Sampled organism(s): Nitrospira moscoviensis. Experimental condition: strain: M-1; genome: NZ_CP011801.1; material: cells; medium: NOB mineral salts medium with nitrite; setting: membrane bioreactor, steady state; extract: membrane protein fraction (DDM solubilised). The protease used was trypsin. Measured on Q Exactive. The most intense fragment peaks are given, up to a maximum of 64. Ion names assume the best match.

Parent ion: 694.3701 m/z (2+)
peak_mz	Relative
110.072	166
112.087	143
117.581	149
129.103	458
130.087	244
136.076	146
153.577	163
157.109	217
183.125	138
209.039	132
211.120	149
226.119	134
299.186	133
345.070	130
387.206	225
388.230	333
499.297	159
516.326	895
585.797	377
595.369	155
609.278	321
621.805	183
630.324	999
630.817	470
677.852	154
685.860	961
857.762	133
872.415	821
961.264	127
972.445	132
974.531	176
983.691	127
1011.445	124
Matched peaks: y5+ (516.326) | y9+ (974.531) | b8+ (872.415) | b11++ +AAR (585.797) | y1-H2O+ (129.103) | y1-NH3+ (130.087) | y5-NH3+ (499.297) | b2-NH3+ (211.120) | prec-NH3++ (685.860) | imm. R-NH3 (112.087)
Plausible peptides:
* RAGELETDAARAK (strong, 90%)
PTMs: none
Chemical formula: C56H98N20O21
Mass error: +3.0 ppm
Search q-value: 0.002
Order taken from the database: R1-E4, L5-D8, A9-R11, A12-K13